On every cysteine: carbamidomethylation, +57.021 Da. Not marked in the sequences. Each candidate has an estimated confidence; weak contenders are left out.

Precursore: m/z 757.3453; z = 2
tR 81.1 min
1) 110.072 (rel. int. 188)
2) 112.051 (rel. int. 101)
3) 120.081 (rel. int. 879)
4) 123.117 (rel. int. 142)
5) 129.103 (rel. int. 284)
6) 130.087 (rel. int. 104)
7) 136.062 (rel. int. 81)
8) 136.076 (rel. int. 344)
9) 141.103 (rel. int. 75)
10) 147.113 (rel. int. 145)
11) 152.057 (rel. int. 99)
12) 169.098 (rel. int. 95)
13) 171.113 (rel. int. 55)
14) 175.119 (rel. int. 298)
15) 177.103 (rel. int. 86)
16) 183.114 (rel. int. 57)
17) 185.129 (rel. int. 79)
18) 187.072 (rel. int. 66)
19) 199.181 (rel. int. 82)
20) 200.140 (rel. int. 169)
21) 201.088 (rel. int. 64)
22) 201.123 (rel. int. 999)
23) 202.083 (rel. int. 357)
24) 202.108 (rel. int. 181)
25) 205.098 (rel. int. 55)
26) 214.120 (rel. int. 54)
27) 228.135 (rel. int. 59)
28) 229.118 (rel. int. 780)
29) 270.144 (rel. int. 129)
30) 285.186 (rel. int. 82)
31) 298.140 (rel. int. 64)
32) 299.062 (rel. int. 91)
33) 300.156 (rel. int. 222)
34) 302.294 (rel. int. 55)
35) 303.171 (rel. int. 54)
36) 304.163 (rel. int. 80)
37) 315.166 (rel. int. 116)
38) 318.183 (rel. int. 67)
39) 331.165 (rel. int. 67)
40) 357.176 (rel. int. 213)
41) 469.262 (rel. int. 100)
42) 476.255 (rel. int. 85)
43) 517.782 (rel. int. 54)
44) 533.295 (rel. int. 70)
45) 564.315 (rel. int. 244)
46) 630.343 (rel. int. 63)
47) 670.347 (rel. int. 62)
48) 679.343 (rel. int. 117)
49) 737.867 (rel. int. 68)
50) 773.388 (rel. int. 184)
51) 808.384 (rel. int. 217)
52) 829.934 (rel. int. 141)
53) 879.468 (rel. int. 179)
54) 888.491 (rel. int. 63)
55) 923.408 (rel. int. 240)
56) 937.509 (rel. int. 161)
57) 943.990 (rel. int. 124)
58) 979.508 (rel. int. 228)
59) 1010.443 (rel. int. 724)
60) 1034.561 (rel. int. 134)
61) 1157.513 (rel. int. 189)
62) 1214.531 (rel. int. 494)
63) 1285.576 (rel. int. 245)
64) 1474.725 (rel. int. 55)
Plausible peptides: {"DLAGFSDEDFLER": "99%"}
Mods: none | Calculated mass: 1512.6733 Da | Share of listed intensity explained: 54% | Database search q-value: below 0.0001 | Organism: Ectocarpus siliculosus | Neutral mass: 1512.676 Da | Stretches of unproven order: D1-L2, F10-L11
Assigned peaks: 175.119 [y(1)]; 304.163 [y(2)]; 564.315 [y(4)]; 679.343 [y(5)]; 808.384 [y(6)]; 923.408 [y(7)]; 1010.443 [y(8)]; 1157.513 [y(9)]; 1214.531 [y(10)]; 1285.576 [y(11)]; 229.118 [b(2)]; 300.156 [b(3)]; 357.176 [b(4)]; 201.123 [a(2)]; 177.103 [internal-GF-CO]; 185.129 [internal-LA]; 205.098 [internal-GF]; 120.081 [imm(F)]
Probable second peptide in the scan: SNIAEVLASALCERQPGLTDK, charge 3, m/z 758.06; its peaks: 147.113 [y(1)]; 202.083 [b(2)]; 315.166 [b(3)]; 533.295 [y(5)]; 630.343 [y(6)]; 1474.725 [y(13)]

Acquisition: Derived from Ectocarpus siliculosus. Recorded for this sample: strain: Ec32; material: histones from isolated nuclei; extract: acid-extracted histones, SDS-PAGE gel band, protease digest. Proteolysis: trypsin. Data were collected with HCD fragmentation on Q Exactive HF-X.